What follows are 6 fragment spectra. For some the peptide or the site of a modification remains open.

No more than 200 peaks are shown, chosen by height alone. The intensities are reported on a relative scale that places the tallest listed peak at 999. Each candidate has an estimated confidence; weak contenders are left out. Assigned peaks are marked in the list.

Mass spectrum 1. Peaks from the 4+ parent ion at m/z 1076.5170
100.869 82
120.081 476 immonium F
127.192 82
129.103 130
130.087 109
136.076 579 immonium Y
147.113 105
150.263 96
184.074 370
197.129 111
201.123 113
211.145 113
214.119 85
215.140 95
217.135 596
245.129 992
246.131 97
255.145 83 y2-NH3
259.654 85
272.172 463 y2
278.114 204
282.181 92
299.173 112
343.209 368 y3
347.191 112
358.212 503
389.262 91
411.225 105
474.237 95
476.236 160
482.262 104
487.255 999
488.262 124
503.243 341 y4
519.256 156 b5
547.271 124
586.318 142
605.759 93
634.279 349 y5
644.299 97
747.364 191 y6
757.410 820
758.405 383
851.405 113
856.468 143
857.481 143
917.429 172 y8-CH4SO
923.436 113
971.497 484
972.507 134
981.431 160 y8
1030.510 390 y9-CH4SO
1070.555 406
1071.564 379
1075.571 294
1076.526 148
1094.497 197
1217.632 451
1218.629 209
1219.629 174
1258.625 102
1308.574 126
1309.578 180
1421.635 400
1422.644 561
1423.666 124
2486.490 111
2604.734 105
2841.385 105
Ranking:
- AAYNVTTSSDPVIQELAEKDEATIFATDNILSM(ox)LMC(cam)APR with an M+1 precursor (outside chance)
- AAYNVTTSSDPVIQELAEKDEATIFATDN(deam)ILSM(ox)LMC(cam)APR (outside chance)
- AAYNVTTSSDPVIQ(deam)ELAEKDEATIFATDNILSM(ox)LMC(cam)APR (outside chance)
Observed mass: 4302.039 Da (M+1 peak)

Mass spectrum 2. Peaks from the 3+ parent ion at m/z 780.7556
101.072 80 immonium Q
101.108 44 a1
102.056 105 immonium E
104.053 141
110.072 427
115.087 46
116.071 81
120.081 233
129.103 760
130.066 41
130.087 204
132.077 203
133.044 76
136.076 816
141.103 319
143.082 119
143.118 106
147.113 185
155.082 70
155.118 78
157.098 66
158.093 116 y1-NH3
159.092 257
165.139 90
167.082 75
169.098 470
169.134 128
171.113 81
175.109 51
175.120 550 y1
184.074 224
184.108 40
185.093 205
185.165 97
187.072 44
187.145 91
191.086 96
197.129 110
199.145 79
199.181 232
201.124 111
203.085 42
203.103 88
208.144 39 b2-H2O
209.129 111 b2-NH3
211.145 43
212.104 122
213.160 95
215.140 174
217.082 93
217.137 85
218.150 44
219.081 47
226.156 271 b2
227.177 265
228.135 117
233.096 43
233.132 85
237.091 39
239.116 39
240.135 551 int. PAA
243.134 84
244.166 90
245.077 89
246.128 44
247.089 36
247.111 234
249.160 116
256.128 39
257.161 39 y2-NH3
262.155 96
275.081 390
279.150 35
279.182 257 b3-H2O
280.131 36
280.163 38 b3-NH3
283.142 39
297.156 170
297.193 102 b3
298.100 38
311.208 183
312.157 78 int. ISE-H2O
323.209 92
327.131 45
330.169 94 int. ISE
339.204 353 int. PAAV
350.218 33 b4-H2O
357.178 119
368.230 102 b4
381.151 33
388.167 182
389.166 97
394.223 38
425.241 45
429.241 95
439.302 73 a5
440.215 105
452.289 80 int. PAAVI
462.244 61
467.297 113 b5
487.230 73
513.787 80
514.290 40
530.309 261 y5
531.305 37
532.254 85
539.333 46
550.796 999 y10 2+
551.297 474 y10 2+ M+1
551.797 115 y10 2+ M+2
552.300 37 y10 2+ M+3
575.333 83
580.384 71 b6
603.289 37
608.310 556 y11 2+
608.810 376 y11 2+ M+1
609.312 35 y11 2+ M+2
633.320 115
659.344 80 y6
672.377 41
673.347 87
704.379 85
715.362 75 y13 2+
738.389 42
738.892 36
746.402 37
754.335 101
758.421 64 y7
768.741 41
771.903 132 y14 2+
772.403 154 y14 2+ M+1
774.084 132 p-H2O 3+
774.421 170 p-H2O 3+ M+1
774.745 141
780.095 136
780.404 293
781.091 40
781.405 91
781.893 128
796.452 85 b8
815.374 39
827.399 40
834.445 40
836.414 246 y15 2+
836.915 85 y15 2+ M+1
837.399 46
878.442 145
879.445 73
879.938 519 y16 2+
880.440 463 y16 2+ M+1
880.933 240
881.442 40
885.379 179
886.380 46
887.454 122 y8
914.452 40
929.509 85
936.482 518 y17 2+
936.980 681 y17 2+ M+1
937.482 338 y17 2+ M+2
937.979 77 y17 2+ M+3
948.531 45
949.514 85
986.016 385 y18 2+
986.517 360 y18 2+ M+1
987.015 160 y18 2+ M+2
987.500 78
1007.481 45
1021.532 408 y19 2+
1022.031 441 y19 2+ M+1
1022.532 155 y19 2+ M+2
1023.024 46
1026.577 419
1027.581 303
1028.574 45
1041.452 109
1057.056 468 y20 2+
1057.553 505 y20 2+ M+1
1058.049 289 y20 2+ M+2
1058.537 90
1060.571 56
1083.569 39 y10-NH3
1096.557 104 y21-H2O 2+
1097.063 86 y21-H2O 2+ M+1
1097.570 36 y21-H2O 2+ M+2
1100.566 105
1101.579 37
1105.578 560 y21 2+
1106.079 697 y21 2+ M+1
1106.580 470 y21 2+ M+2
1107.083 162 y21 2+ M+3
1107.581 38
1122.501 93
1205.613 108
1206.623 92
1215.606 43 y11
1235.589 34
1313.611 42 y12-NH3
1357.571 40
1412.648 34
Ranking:
- KPAAVISELVDDGREVEGQAVR with an M+2 precursor (secure)
Molecular formula: C99H168N30O35
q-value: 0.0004
Taxon: Neurospora crassa
Observed mass: 2339.245 Da (M+2 peak)

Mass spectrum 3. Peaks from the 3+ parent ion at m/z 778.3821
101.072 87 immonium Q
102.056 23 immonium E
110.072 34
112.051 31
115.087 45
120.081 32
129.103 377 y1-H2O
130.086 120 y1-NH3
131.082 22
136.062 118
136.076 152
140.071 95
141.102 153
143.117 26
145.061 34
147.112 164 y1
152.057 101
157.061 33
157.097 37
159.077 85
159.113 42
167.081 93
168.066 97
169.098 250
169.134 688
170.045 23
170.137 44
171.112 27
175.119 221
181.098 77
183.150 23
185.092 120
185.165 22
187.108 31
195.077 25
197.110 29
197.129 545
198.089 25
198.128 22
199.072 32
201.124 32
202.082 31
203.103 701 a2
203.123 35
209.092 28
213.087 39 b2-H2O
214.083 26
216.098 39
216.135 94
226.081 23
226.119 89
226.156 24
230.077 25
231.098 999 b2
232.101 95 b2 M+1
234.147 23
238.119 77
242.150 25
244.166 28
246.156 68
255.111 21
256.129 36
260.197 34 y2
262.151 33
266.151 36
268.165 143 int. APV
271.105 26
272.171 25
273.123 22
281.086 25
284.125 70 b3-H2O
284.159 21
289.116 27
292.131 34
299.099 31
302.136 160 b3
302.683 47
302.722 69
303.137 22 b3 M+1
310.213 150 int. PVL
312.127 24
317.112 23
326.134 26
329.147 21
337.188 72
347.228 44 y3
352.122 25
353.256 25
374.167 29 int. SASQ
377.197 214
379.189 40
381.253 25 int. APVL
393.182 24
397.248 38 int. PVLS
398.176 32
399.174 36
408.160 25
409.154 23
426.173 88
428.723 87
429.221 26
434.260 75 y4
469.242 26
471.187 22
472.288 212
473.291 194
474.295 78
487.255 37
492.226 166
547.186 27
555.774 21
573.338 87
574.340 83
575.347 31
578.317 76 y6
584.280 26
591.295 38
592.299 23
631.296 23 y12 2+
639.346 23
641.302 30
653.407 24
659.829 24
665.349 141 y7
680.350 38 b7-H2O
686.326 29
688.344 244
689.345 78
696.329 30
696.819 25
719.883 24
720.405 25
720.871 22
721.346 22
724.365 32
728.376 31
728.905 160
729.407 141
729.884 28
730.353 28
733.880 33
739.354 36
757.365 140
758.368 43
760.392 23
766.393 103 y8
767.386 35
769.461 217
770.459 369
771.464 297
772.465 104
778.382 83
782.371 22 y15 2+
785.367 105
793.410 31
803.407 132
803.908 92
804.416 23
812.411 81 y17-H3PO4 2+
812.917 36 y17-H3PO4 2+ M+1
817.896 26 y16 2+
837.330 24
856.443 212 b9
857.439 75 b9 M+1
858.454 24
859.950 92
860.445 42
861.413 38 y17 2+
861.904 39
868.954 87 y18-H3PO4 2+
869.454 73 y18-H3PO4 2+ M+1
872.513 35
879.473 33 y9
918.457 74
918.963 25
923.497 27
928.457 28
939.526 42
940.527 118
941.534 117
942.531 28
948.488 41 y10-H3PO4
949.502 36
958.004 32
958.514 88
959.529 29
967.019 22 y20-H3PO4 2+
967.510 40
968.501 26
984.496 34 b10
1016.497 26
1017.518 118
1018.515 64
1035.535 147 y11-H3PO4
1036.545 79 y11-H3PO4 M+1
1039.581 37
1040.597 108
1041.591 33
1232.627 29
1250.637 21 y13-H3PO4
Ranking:
- TEAPVLSASQSKSS(ph)LTSGSSSIK with an M+1 precursor (probable)
- TEAPVLSASQSKS(ph)SLTSGSSSIK with an M+1 precursor (outside chance)
Molecular formula: C93H163N26O41P
Taxon: Neurospora crassa
Observed mass: 2332.124 Da (M+1 peak)

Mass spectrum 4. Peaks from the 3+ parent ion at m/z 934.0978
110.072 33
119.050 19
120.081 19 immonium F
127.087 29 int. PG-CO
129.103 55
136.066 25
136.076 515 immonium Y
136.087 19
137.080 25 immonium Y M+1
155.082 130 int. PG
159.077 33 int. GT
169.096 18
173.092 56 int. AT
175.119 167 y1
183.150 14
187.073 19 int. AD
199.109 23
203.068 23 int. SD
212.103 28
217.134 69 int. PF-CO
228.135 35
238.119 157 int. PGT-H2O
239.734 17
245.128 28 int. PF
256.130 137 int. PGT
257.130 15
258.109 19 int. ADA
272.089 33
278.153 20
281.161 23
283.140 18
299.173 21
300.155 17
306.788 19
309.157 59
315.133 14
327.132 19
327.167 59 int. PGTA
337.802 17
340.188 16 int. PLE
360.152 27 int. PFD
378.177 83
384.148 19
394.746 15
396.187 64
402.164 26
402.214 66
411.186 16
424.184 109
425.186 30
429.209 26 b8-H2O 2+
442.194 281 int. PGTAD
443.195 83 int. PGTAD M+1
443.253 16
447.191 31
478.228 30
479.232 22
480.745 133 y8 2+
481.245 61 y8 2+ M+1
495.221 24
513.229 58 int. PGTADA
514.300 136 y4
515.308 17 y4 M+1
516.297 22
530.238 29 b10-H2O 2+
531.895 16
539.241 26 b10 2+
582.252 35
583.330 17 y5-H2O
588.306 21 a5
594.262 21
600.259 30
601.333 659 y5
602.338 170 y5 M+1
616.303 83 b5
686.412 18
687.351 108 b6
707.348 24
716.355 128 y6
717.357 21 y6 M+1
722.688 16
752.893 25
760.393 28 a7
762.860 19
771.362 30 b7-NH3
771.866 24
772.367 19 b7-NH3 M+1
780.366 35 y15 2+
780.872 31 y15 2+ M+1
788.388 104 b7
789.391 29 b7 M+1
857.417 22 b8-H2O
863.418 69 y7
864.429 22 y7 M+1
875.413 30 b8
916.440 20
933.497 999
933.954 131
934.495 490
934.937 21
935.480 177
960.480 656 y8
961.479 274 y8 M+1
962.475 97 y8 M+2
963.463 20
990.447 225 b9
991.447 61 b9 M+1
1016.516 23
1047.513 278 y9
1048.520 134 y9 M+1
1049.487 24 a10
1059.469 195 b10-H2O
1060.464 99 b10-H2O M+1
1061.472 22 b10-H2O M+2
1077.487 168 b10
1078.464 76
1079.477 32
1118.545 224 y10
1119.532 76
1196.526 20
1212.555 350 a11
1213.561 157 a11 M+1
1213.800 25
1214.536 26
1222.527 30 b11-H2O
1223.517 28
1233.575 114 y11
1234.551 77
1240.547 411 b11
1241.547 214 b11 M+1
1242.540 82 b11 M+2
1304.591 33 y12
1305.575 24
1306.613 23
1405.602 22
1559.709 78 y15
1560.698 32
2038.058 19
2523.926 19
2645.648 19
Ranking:
- RTQTEATSDSYPGTADASPFDSPLER with an M+1 precursor (secure)
Molecular formula: C117H179N33O47
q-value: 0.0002
Taxon: Neurospora crassa
Observed mass: 2799.272 Da (M+1 peak)

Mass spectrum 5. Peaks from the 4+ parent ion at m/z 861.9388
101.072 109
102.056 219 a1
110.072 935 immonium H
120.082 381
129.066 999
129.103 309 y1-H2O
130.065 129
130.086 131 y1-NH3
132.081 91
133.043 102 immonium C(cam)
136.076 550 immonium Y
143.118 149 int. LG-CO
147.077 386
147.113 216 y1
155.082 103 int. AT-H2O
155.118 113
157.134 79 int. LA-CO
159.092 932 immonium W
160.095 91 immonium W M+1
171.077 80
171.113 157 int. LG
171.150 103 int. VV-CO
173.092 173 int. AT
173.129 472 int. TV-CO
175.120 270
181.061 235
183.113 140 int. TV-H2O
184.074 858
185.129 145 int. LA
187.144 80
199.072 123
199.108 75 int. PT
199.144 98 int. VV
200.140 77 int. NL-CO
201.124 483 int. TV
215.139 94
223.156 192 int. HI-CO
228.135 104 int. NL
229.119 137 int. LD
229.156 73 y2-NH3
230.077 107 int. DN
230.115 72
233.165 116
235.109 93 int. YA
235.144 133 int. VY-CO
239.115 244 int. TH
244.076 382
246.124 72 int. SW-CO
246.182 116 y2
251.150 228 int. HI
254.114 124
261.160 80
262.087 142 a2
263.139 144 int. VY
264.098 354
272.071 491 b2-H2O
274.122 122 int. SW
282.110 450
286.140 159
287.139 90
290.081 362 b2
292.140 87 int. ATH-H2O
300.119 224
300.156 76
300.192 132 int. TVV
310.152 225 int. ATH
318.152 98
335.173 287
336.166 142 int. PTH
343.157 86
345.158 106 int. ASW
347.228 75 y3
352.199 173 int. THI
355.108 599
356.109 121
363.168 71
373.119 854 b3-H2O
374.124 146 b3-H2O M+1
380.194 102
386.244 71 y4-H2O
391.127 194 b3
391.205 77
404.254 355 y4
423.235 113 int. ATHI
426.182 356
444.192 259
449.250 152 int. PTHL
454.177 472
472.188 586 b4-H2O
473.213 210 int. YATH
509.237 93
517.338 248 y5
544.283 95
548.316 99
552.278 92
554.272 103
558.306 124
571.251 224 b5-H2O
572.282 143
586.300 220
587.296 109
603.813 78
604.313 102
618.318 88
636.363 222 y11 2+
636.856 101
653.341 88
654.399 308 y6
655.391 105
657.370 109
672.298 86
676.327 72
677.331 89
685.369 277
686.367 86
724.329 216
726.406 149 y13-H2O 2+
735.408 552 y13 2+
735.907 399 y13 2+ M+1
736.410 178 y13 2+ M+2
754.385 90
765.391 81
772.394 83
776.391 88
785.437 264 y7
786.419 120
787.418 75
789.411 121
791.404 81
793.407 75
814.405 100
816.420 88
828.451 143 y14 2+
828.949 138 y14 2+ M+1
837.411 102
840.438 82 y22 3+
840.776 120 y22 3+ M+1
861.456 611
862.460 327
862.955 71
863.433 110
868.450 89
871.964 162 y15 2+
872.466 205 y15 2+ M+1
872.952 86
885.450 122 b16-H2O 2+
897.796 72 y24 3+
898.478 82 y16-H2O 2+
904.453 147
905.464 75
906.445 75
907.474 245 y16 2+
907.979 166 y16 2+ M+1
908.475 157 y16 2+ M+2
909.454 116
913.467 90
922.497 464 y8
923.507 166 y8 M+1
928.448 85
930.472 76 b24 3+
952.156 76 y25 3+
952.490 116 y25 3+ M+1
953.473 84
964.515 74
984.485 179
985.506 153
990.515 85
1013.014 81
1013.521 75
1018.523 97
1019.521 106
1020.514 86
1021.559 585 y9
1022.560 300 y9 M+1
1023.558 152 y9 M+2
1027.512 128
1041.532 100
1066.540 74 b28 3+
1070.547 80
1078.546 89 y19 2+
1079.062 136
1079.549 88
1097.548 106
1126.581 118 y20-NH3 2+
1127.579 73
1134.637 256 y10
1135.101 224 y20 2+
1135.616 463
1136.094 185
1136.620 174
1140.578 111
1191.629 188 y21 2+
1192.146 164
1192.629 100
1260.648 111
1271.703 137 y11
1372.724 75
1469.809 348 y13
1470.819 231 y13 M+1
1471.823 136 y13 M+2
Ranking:
- EC(cam)TVVYATHILDNLASWPTHLVHMHLGTVK with an M+2 precursor (uncertain)
- EC(cam)TVVYATHILDN(deam)LASWPTHLVHMHLGTVK with an M+1 precursor (uncertain)
Taxon: Neurospora crassa
Observed mass: 3443.726 Da (M+2 peak)

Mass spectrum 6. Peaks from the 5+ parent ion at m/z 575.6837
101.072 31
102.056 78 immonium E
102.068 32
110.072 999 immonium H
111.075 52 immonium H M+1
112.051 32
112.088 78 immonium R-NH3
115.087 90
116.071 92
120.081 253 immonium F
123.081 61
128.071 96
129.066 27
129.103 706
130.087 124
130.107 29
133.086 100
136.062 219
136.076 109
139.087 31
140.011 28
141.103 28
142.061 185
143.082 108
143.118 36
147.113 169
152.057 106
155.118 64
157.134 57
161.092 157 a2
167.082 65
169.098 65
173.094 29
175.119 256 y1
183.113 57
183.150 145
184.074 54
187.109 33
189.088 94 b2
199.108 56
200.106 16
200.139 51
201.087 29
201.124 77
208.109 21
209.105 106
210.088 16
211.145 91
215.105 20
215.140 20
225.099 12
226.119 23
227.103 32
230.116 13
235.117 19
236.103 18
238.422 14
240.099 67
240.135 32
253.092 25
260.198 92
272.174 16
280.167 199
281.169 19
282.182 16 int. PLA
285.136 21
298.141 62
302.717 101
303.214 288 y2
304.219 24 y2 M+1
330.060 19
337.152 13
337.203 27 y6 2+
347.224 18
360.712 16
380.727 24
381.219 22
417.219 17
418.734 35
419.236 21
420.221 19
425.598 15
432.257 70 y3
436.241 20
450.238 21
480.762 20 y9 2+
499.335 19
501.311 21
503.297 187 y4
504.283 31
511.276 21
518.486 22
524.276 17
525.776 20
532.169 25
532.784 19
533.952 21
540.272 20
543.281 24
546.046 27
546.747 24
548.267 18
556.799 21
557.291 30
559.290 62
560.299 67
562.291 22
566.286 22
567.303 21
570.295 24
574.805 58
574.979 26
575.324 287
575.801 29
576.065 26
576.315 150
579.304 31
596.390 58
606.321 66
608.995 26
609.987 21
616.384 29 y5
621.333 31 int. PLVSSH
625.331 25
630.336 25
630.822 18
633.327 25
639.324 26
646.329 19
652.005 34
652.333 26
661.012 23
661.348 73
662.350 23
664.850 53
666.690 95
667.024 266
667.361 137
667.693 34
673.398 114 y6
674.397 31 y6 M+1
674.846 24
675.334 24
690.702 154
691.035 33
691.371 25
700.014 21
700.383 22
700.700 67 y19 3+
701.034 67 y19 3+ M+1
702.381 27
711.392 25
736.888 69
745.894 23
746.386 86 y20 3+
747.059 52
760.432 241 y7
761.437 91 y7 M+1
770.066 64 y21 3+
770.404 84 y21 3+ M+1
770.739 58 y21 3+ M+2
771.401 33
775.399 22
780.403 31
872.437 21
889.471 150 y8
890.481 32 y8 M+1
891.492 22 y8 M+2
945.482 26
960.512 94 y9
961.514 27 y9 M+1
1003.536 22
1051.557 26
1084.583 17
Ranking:
- TSS(ph)PLAHFESRPLVSSHAESGLAEKR with an M+1 precursor (outside chance)
- TSSPLAHFESRPLVS(ph)SHAESGLAEKR with an M+1 precursor (outside chance)
- TSSPLAHFESRPLVSS(ph)HAESGLAEKR with an M+1 precursor (outside chance)
- TSSPLAHFES(ph)RPLVSSHAESGLAEKR with an M+1 precursor (outside chance)
Taxon: Neurospora crassa
Observed mass: 2873.382 Da (M+1 peak)

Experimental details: Material from Neurospora crassa was analysed. The digesting enzyme was trypsin. Acquisition was done on Q Exactive.